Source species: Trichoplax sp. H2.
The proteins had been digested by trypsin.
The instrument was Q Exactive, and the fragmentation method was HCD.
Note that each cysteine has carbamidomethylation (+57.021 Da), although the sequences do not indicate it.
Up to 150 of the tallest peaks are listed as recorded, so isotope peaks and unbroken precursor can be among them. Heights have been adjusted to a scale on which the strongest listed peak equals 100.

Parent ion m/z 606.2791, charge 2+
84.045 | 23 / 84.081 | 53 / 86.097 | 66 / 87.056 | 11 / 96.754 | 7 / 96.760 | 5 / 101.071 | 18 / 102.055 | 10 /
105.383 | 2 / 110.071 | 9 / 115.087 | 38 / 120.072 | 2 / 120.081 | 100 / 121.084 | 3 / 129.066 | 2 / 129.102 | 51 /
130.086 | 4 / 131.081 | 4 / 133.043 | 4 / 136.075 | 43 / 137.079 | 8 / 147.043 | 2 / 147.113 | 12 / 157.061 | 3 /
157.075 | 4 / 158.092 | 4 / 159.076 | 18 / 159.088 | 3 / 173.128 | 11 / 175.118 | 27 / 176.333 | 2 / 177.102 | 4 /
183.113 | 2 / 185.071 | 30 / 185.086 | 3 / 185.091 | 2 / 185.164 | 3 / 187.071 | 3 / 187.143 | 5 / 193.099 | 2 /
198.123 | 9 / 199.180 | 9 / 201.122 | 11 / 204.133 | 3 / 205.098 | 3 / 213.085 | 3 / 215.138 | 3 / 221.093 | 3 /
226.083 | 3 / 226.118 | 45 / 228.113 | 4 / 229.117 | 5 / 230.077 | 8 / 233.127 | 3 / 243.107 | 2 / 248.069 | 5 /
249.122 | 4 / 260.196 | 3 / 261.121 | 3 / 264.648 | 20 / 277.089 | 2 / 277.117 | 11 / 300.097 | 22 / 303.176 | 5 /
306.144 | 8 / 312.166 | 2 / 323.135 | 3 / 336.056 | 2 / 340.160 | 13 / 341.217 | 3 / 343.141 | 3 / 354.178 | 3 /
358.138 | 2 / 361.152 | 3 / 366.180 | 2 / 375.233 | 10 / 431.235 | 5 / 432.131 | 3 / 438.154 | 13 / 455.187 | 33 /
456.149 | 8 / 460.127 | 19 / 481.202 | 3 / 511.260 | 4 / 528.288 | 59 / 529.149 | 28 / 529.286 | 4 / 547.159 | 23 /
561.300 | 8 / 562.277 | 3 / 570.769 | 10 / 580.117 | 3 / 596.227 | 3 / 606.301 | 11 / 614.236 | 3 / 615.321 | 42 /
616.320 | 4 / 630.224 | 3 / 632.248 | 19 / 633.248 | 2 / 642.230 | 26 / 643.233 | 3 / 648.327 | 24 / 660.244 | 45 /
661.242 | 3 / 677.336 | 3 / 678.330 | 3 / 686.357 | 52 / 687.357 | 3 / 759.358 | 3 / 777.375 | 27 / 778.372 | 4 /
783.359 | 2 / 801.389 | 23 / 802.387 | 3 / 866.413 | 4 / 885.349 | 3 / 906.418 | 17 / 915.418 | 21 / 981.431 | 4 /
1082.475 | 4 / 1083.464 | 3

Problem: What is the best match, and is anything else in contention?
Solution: TGFEESADSIR [0.99]

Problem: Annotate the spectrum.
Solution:
84.045,immonium E-18
86.097,immonium L/I
102.055,immonium E
120.081,immonium F
121.084,immonium F+i
131.081,a2
158.092,y1-17
159.076,b2
175.118,y1
306.144,b3
375.233,y3
561.300,y5
648.327,y6
759.358,y7-18
777.375,y7
778.372,y7+i
906.418,y8

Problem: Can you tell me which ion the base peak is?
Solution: mz=120.081; ion=immonium F; description=the immonium ion of phenylalanine

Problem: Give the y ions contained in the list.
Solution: y1, y3, y5, y6, y7 and y8.

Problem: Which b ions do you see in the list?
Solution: b2 and b3.

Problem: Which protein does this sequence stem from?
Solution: Gamma-butyrobetaine dioxygenase (TRIADDRAFT_13890, B3RWF8, Trichoplax adhaerens), residues 347 to 357.